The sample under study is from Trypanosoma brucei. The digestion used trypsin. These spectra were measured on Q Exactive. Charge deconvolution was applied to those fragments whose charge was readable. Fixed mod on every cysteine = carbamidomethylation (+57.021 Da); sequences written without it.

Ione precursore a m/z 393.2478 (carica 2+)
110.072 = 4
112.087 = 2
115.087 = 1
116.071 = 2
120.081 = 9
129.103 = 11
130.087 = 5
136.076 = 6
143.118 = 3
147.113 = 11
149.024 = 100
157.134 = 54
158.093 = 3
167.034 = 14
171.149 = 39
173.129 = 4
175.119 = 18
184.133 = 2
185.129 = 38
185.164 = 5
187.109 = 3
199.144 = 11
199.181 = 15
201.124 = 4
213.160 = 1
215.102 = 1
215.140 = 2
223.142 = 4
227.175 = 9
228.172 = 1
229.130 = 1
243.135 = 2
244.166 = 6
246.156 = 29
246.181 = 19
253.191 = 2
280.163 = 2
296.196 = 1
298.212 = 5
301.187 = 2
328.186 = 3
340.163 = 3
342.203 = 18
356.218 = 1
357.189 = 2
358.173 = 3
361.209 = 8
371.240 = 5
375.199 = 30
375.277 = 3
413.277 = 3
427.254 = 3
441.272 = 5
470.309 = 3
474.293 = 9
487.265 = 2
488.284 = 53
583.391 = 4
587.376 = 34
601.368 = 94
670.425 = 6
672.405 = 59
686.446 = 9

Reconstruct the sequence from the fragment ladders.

Converting the precursor at m/z 393.2478 (2+) to neutral mass gives 784.481 Da.

Reading the y ions from the C-terminus, with water plus a proton (19.018) as the start:
y1 175.119: +156.101 = R
y2 246.156: +71.037 = A
y3 375.199: +129.043 = E
y4 488.284: +113.085 = L/I
y5 601.368: +113.084 = L/I
y6 672.405: +71.037 = A
Delta (MH+ - last y): 113.08 = L/I

b series, read from the N-terminus, starting from a proton (1.007):
b2 185.129: +184.122 = perhaps A + L/I (order unknown)
b3 298.212: +113.083 = L/I

Peptide: LALLEAR | calculated mass: 784.481 Da. Telling L from I takes more than these masses.

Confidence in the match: very high
Peak annotations: {"112.09": "imm(R-NH3)", "157.13": "a2", "158.09": "y1-NH3", "175.12": "y1", "185.13": "b2", "199.18": "LL-CO internal", "215.14": "LE-CO internal", "227.18": "LL internal", "229.13": "y2-NH3", "243.14": "LE internal", "246.16": "y2", "298.21": "b3", "301.19": "y5²⁺", "356.22": "LLE internal", "357.19": "y3-H2O", "358.17": "y3-NH3", "375.20": "y3", "427.25": "ALLE internal", "488.28": "y4", "601.37": "y5", "672.41": "y6"}